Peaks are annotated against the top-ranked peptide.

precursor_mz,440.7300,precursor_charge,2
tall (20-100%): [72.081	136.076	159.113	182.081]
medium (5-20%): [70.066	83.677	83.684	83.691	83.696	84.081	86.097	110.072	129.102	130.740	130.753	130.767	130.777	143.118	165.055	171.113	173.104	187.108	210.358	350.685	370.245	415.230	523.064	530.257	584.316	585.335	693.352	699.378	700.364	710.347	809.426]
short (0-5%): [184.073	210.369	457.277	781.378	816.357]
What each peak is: {"72.08": "imm(V)", "84.08": "imm(K-NH3)", "136.08": "imm(Y)", "143.12": "a2", "171.11": "b2", "182.08": "y1", "370.25": "b4", "457.28": "b5", "585.34": "b7", "699.38": "b8", "710.35": "y7", "781.38": "y8"}
Candidates: {"VAKASGANY": "99%"}
Modifications: none
Chemical formula: C38H61N11O13
Monoisotopic mass: 879.4450 Da
Precursor error: +0.5 ppm
Share of listed intensity explained: 48%
Cleavages seen: 6 of 8
From protein: Drebrin-like protein (DBNL, Q9UJU6)
Location: 132-140
Species: Homo sapiens
Precursor neutral mass: 879.445 Da
Residues whose order the peaks leave open: K3-A4, G6-A7

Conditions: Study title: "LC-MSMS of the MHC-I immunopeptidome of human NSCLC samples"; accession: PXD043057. Sample: Homo sapiens. Sample details: material: lung tumor tissue; clinical group: non-small cell lung carcinoma; extract: MHC class I immunoprecipitation (W6/32), eluted peptides. Prep note: protease digestion skipped. The peptides were measured on orbitrap.